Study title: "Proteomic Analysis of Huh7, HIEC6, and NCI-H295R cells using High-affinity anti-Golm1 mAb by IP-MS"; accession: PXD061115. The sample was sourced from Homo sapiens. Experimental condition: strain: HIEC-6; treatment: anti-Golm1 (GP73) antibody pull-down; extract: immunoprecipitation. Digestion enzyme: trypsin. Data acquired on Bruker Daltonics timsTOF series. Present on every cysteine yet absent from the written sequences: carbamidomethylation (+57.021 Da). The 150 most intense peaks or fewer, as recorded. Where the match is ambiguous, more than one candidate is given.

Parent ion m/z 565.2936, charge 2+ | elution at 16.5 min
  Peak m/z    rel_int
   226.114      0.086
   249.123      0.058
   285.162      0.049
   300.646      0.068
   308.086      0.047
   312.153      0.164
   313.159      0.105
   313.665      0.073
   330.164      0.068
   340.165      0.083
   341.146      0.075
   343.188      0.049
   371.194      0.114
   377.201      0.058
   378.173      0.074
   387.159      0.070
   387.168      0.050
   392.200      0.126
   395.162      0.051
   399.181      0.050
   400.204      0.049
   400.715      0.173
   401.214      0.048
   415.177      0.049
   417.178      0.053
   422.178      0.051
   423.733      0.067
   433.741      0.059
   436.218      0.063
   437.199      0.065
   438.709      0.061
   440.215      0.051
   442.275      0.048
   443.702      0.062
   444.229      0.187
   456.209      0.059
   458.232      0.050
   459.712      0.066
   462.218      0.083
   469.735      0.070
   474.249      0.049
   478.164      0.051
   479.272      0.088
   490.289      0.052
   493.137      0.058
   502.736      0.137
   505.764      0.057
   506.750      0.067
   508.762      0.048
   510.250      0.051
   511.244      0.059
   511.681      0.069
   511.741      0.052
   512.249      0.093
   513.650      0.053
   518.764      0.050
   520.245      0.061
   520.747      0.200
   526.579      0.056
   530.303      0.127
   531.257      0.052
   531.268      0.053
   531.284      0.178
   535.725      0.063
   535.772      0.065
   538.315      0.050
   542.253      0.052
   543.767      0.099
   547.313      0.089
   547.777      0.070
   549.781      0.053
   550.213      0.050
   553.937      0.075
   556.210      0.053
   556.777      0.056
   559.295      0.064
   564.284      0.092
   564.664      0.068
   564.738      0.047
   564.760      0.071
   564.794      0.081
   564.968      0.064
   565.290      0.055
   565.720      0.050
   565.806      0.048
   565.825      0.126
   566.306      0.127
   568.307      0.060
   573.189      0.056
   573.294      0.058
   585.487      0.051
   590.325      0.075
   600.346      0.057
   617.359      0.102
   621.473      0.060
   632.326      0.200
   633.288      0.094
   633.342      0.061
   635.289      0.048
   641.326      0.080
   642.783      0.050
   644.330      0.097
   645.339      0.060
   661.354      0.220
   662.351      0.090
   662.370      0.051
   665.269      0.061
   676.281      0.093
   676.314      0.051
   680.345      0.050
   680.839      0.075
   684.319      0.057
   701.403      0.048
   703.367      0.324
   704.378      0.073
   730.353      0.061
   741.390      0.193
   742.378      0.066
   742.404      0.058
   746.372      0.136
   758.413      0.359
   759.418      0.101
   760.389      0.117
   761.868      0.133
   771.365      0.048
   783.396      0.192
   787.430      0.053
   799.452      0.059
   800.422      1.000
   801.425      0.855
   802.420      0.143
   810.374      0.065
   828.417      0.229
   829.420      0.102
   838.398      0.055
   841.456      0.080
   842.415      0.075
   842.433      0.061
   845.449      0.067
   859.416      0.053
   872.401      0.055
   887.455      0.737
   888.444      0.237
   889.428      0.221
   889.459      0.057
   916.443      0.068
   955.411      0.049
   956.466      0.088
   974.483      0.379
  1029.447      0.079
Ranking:
1) ELSSRAPAVEA [50%]
2) ELSRSAPAVEA [25%]
3) other [25%]
The order of two neighbouring residues is in doubt.
Identified fragments, assuming the first:
- 312.153: b3-H2O
- 313.665: b6-H2O++
- 330.164: b3
- 371.194: b7++
- 392.200: y8-NH3++
- 399.181: b4-H2O
- 400.715: y8++
- 401.214: y8++ isotope
- 444.229: y9++
- 512.249: b10-NH3++
- 556.777: precursor-NH3++
- 565.290: precursor++
- 573.294: b5
- 644.330: b6
- 645.339: b6 isotope
- 741.390: b7
- 783.396: y8-NH3
- 800.422: y8
- 801.425: y8 isotope
- 887.455: y9